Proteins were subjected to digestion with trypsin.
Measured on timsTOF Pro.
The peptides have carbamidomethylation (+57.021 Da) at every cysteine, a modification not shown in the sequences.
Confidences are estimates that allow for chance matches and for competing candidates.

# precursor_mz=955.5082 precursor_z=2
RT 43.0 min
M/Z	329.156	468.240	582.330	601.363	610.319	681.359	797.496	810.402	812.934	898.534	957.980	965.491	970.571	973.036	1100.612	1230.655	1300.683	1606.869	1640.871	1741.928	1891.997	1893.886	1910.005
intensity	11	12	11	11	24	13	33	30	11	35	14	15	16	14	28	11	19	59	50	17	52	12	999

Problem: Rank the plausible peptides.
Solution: APTPTAAAEMATPVLAELR
Conf.: near certain
Could also be: nothing close

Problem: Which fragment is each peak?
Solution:
468.240  b5
601.363  y5
610.319  b7
681.359  b8
797.496  y7
810.402  b9
898.534  y8
1100.612  y10
1300.683  y12
1640.871  y16
1741.928  y17
1910.005  precursor

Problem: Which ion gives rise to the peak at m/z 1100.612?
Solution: The peak at m/z 1100.612 belongs to y10, i.e. the last 10 residues (MATPVLAELR), charge 1+.

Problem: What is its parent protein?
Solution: Exodeoxyribonuclease 7 large subunit (xseA, B8GYM1), residues 262 to 280.